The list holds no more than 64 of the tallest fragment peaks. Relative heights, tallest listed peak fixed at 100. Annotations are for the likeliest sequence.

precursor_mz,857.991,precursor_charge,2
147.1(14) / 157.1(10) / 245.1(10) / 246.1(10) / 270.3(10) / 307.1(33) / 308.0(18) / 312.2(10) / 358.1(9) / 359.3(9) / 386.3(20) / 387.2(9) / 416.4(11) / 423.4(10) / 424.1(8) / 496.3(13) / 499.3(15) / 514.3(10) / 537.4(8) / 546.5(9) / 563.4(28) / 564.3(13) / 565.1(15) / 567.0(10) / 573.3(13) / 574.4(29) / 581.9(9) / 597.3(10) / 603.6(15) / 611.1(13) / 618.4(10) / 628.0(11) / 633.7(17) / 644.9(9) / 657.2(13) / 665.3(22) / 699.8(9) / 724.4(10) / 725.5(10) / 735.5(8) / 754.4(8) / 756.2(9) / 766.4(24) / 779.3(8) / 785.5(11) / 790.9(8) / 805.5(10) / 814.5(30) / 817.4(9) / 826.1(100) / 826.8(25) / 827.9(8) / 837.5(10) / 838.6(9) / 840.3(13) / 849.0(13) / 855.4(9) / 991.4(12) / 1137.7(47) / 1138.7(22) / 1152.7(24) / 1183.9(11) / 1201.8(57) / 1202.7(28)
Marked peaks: 147.1 = y1 +K, 359.3 = y3 +IV, 416.4 = y4 +G, 563.4 = y5 +M[+15.9949], 779.3 = y7 +TD, 1201.8 = y11, 386.3 = b5, 514.3 = b6 +K, 724.4 = b8 +PL, 837.5 = b9 +I, 1152.7 = b12 +VTD, 496.3 = b6-H2O, 157.1 = a2, 849.0 = precursor-H2O(2+), 564.3 = y5 M+1, 1202.7 = y11 M+1
Top candidate: ALGGSKPLIVTDM[+15.9949]GIVK, 0.99
Modifications: oxidation on M13
Calculated mass: 1713.9699 Da
Matched intensity: 27%
Backbone bonds with an ion: 9 of 16
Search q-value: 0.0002
Species: Nitratidesulfovibrio vulgaris
Residues whose order the peaks leave open: A1-S5, P7-L8, T11-D12, I15-V16

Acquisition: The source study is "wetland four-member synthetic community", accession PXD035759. Proteolysis was carried out with trypsin. Acquired on LTQ Orbitrap Elite with HCD. The fragment scans are low resolution (about ±0.5 m/z).